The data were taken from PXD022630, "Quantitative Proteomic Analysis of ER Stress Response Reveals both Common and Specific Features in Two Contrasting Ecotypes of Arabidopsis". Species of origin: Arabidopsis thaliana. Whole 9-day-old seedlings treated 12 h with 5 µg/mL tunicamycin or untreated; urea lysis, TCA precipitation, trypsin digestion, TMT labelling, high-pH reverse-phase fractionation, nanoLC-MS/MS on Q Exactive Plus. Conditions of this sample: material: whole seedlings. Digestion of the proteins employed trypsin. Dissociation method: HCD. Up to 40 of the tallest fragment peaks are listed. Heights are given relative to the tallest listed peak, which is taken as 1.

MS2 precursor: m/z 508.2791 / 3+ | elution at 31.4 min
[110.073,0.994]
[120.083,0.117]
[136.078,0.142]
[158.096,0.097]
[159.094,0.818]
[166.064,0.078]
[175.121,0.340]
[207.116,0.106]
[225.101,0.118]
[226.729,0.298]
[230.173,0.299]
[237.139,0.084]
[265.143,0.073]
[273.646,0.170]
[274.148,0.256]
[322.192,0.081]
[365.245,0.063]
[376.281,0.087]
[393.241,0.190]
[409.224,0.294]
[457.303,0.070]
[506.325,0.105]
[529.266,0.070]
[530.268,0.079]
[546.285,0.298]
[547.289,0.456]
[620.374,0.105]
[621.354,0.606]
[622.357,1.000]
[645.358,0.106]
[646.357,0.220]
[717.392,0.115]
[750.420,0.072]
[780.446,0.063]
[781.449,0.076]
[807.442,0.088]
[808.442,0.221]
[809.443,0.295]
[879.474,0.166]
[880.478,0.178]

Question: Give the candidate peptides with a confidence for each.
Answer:
1. (tmt)-YLDWAVHSFR, probability 99%

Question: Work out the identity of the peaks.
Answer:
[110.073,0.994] immonium H
[120.083,0.117] immonium F
[136.078,0.142] immonium Y
[158.096,0.097] y1-NH3+
[159.094,0.818] immonium W
[166.064,0.078] ?
[175.121,0.340] y1+
[207.116,0.106] ?
[225.101,0.118] HS internal
[226.729,0.298] ?
[230.173,0.299] intact tag
[237.139,0.084] VH internal
[265.143,0.073] ?
[273.646,0.170] y4++
[274.148,0.256] ?
[322.192,0.081] y2+
[365.245,0.063] a1+
[376.281,0.087] ?
[393.241,0.190] b1+
[409.224,0.294] y3+
[457.303,0.070] ?
[506.325,0.105] b2+
[529.266,0.070] y4-NH3+
[530.268,0.079] ?
[546.285,0.298] y4+
[547.289,0.456] ?
[620.374,0.105] ?
[621.354,0.606] b3+
[622.357,1.000] ?
[645.358,0.106] y5+
[646.357,0.220] ?
[717.392,0.115] ?
[750.420,0.072] ?
[780.446,0.063] ?
[781.449,0.076] ?
[807.442,0.088] b4+
[808.442,0.221] ?
[809.443,0.295] ?
[879.474,0.166] ?
[880.478,0.178] ?

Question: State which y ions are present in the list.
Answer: y1, y2, y3, y4 and y5.

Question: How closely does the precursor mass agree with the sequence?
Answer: The m/z should be 508.2717 in theory, so the error is +14.6 ppm.

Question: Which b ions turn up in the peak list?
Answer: b1, b2, b3 and b4.

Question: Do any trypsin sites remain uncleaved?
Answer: No missed sites.